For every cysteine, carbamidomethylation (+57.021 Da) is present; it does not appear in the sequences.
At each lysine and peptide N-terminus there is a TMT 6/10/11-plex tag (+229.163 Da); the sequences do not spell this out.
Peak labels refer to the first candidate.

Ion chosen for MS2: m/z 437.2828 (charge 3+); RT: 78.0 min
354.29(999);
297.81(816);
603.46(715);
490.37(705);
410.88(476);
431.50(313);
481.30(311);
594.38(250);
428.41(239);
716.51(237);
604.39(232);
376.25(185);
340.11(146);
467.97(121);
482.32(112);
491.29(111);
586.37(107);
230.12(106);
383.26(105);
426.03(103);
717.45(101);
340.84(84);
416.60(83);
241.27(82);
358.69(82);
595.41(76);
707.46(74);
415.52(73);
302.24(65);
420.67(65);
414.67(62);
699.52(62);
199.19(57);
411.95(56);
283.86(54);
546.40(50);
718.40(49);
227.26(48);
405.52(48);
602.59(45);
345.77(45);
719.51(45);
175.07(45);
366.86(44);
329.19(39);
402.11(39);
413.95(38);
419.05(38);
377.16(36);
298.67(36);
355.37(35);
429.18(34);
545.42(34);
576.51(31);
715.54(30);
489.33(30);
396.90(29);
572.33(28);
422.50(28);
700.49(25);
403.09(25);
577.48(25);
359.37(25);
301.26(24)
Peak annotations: 354.29 [y4^2], 297.81 [y3^2], 603.46 [b3], 490.37 [b2], 410.88 [y5^2], 431.50 [precursor-18^3], 594.38 [y3], 716.51 [b4], 604.39 [b3 13C], 376.25 [y1], 467.97 [b6^2], 491.29 [b2 13C], 717.45 [b4 13C], 358.69 [b4^2], 595.41 [y3 13C], 707.46 [y4]
Peptide: FLLLAM[+15.9949]K - 95%
Modifications: oxidation on M6; Formula: C57[13C]8H110N10[15N]2O13S; Error: +1.6 ppm; Matched intensity: 65%; Backbone bonds with an ion: 4 of 6; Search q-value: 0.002; Protein's organism: Homo sapiens; Stretches of unproven order: F1-L2, A5-M6

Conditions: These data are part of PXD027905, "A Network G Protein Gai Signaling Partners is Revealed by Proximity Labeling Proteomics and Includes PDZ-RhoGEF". The sample comes from Homo sapiens. Enzyme used for proteolysis: trypsin. Mass spectrometer Orbitrap Fusion, fragmentation CID. Fragments were measured at unit resolution, so match them within 0.5 m/z.